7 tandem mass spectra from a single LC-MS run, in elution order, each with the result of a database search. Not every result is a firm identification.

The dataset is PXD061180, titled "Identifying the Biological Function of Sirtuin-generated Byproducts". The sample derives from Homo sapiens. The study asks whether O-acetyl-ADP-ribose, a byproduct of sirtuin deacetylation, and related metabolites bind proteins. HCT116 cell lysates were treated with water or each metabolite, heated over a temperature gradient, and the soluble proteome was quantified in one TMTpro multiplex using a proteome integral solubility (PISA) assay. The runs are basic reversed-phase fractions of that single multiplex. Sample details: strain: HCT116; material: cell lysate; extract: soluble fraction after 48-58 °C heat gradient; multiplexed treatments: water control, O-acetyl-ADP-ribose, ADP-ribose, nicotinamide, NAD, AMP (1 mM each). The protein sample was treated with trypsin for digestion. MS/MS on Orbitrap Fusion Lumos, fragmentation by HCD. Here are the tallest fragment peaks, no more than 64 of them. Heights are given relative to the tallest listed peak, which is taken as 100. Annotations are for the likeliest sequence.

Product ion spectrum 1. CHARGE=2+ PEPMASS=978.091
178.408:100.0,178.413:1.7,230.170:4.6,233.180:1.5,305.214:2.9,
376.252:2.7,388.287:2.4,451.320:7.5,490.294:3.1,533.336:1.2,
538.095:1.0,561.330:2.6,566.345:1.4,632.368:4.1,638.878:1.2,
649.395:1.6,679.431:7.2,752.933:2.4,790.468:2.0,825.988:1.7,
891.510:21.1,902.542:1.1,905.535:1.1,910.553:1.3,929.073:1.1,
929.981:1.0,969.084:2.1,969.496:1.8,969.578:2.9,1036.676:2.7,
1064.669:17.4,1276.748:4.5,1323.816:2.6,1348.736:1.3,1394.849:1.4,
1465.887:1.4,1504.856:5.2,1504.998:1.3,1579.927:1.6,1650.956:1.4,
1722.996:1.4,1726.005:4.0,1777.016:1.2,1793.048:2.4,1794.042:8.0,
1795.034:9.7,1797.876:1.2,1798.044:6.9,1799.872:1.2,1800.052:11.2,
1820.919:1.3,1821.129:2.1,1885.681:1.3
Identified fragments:
451.320 → y1+
566.345 → y2+
679.431 → y3+
891.510 → y5+
1323.816 → y6+
1394.849 → y7+
1465.887 → y8+
1579.927 → y9+
790.468 → y9++
376.252 → b1+
490.294 → b2+
561.330 → b3+
632.368 → b4+
1064.669 → b5+
1276.748 → b7+
638.878 → b7++
1504.856 → b9+
752.933 → b9++
533.336 → a3+
1036.676 → a5+
969.084 → p-H2O++
969.578 → p-NH3++
305.214 → tag ion
Ranked matches:
- [TMTpro]-ANAAK[TMTpro]PDLDK[TMTpro]	very strong, 99%
Chemical formula: C68[13C]21H150N16[15N]6O25 | Protein: Mitochondrial import receptor subunit TOM70 (TOMM70, O94826) | Order not shown by the fragments: P6-D7

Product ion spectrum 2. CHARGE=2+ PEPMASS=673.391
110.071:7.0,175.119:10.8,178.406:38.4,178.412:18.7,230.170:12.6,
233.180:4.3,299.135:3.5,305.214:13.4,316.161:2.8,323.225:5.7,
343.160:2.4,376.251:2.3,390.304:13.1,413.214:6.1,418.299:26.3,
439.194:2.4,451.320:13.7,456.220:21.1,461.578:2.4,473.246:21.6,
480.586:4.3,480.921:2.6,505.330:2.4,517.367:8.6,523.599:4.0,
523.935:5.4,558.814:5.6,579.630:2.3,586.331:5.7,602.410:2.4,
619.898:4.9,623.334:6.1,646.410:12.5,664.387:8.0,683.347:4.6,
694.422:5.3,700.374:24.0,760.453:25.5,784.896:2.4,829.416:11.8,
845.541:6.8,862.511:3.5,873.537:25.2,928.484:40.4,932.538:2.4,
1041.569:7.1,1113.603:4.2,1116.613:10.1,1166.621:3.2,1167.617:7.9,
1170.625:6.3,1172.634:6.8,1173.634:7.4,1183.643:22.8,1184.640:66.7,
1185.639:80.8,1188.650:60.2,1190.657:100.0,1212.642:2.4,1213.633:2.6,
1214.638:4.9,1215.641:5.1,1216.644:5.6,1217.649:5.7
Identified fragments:
175.119 → y1+
473.246 → y5+
586.331 → y6+
700.374 → y7+
829.416 → y8+
928.484 → y9+
418.299 → b1+
517.367 → b2+
646.410 → b3+
760.453 → b4+
873.537 → b5+
456.220 → y5-NH3+
683.347 → y7-NH3+
390.304 → a1+
845.541 → a5+
664.387 → p-H2O++
299.135 → PGGS internal
343.160 → VEN internal
305.214 → tag ion
Ranked matches:
- [TMTpro]-IVENLPGGSR	very strong, 99%
Chemical formula: C52[13C]7H101N15[15N]2O18 | Protein: Protocadherin Fat 1 (FAT1, Q14517) | Order not shown by the fragments: P6-S9

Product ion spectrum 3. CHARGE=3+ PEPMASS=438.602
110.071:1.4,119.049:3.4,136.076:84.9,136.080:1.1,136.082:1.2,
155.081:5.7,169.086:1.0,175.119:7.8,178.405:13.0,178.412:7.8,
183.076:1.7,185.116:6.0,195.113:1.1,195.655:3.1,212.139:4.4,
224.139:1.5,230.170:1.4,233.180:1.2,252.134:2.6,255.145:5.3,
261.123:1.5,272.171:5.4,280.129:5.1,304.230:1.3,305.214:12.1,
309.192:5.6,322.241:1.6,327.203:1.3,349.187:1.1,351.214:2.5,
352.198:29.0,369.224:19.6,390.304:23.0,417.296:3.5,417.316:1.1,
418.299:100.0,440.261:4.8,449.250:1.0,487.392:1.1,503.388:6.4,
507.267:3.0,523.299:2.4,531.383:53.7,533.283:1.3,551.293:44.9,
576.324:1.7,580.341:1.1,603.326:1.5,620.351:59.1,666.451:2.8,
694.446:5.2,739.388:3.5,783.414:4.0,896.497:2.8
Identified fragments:
175.119 → y1+
272.171 → y2+
369.224 → y3+
185.116 → y3++
440.261 → y4+
523.299 → y5+
620.351 → y6+
783.414 → y7+
896.497 → y8+
418.299 → b1+
531.383 → b2+
694.446 → b3+
255.145 → y2-NH3+
351.214 → y3-H2O+
352.198 → y3-NH3+
603.326 → y6-NH3+
390.304 → a1+
503.388 → a2+
666.451 → a3+
155.081 → T[Dehydrated]A internal
195.113 → PP internal
252.134 → PT[Dehydrated]A internal
261.123 → YP internal
349.187 → PT[Dehydrated]AP internal
136.076 → immonium Y
305.214 → tag ion
Ranked matches:
- [TMTpro]-IIYPT[Dehydrated]APPR	strong, 90%
Chemical formula: C57[13C]7H101N13[15N]2O14 | Protein: Lysophospholipase-like protein 1 (LYPLAL1, Q5VWZ2) | Order not shown by the fragments: none

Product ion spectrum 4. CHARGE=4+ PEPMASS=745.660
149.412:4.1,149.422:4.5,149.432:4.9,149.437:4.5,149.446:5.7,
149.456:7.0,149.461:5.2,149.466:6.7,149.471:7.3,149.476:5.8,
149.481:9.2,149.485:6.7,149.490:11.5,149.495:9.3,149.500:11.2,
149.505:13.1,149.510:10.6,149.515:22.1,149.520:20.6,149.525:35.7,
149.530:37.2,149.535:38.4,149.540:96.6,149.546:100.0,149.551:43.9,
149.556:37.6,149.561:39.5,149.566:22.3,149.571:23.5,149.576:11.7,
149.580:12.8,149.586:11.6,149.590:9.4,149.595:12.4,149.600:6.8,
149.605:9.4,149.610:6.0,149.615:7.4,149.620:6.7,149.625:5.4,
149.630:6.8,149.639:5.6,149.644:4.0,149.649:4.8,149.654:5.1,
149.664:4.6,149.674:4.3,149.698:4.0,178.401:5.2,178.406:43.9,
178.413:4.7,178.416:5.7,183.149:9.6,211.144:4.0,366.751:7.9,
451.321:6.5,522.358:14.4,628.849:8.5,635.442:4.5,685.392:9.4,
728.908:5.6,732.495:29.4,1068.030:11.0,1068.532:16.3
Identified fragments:
451.321 → y1+
522.358 → y2+
635.442 → y3+
732.495 → y4+
366.751 → y4++
628.849 → b9++
685.392 → b10++
728.908 → b11++
1068.030 → b18++
1068.532 → b18++ M+1
Ranked matches:
- [TMTpro]-RPINPSTGELSTSSSSNDIPIAK[TMTpro]	strong, 90%
Chemical formula: C115[13C]14H217N31[15N]4O44 | Protein: Colorectal mutant cancer protein (MCC, P23508) | Order not shown by the fragments: R1-E9, T12-D18

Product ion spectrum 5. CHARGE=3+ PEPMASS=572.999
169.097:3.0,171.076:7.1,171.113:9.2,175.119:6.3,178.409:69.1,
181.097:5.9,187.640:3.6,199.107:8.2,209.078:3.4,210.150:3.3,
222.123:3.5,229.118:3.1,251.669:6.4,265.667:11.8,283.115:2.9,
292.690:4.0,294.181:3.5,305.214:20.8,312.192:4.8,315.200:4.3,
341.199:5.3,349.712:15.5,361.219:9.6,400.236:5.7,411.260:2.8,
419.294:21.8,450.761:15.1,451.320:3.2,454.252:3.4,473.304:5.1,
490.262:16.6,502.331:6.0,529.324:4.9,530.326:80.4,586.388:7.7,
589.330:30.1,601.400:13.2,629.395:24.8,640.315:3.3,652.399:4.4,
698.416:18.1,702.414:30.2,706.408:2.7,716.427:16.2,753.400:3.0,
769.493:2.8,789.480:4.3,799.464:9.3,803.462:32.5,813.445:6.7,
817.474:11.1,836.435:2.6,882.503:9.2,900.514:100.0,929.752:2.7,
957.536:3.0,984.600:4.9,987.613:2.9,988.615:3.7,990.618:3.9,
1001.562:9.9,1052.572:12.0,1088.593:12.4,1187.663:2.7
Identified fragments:
175.119 → y1+
361.219 → y3+
490.262 → y4+
589.330 → y5+
702.414 → y6+
803.462 → y7+
900.514 → y8+
450.761 → y8++
1001.562 → y9+
1088.593 → y10+
1187.663 → y11+
530.326 → b2+
629.395 → b3+
716.427 → b4+
817.474 → b5+
882.503 → y8-H2O+
698.416 → b4-H2O+
799.464 → b5-H2O+
502.331 → a2+
601.400 → a3+
789.480 → a5+
171.113 → TP-CO internal
181.097 → TP-H2O internal
199.107 → TP internal
229.118 → VE internal
294.181 → PTL-H2O internal
312.192 → PTL internal
411.260 → PTLV internal
305.214 → tag ion
Ranked matches:
- [TMTpro]-PQVSTPTLVEVSR	very strong, 99%
Chemical formula: C69[13C]7H130N18[15N]2O24 | Order not shown by the fragments: P1-Q2, V11-S12

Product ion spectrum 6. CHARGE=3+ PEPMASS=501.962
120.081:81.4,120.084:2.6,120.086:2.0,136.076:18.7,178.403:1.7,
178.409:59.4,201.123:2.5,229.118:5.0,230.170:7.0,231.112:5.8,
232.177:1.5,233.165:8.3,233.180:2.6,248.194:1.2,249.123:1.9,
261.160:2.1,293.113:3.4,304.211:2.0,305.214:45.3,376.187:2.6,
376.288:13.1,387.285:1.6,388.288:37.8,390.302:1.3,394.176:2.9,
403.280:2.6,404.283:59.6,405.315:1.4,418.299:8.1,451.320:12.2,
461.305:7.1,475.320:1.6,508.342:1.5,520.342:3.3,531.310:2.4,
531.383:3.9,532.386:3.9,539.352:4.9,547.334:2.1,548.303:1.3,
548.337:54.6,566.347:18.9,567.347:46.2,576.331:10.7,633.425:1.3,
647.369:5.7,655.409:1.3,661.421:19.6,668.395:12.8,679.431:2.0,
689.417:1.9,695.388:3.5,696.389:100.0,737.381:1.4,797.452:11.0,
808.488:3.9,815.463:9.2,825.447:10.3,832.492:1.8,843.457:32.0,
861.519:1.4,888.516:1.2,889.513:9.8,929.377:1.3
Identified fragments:
451.320 → y1+
548.337 → y2+
661.421 → y3+
808.488 → y4+
404.283 → b1+
567.347 → b2+
696.389 → b3+
843.457 → b4+
531.310 → y2-NH3+
825.447 → b4-H2O+
376.288 → a1+
539.352 → a2+
668.395 → a3+
815.463 → a4+
233.165 → FL-CO internal
261.160 → FL internal
293.113 → YE internal
120.081 → immonium F
136.076 → immonium Y
305.214 → tag ion
Ranked matches:
- [TMTpro]-VYEFLD[Dehydrated]K[TMTpro]	strong, 90%
Chemical formula: C60[13C]14H112N10[15N]4O18 | Protein: 26S proteasome non-ATPase regulatory subunit 3 (PSMD3, O43242) | Order not shown by the fragments: none

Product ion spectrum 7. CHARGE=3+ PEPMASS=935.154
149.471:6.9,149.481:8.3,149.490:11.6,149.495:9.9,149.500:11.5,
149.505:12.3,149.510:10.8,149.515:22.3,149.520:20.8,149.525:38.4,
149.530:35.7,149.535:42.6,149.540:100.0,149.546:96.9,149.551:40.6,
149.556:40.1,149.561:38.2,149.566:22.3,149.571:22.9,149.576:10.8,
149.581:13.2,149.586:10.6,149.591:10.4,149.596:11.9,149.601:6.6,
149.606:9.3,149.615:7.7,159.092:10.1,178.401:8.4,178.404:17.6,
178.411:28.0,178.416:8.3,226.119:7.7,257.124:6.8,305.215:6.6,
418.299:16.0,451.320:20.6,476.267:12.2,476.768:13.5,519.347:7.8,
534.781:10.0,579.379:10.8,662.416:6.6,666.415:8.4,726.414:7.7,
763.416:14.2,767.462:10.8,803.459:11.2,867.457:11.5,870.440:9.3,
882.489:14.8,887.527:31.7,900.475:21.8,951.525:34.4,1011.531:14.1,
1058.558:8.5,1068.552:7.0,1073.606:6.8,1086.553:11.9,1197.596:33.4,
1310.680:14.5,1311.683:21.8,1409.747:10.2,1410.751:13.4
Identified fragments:
451.320 → y1+
579.379 → y2+
726.414 → y3+
951.525 → y5+
476.267 → y5++
418.299 → b1+
519.347 → b2+
666.415 → b3+
767.462 → b4+
882.489 → b5+
1011.531 → b6+
1068.552 → b7+
1197.596 → b8+
1310.680 → b9+
1409.747 → b10+
662.416 → y3-CH4SO+
887.527 → y5-CH4SO+
1073.606 → y6-CH4SO+
159.092 → immonium W
305.215 → tag ion
476.768 → y5++ M+1
1311.683 → b9+ M+1
1410.751 → b10+ M+1
Ranked matches:
- [TMTpro]-ITFTDEGELVQ[Deamidated]QWPQM[Oxidation]QK[TMTpro]	weak, 45%
- [TMTpro]-ITFTDEGELVQQ[Deamidated]WPQM[Oxidation]QK[TMTpro]	weak, 40%
Protein: Probable ATP-dependent RNA helicase DDX10 (DDX10, Q13206)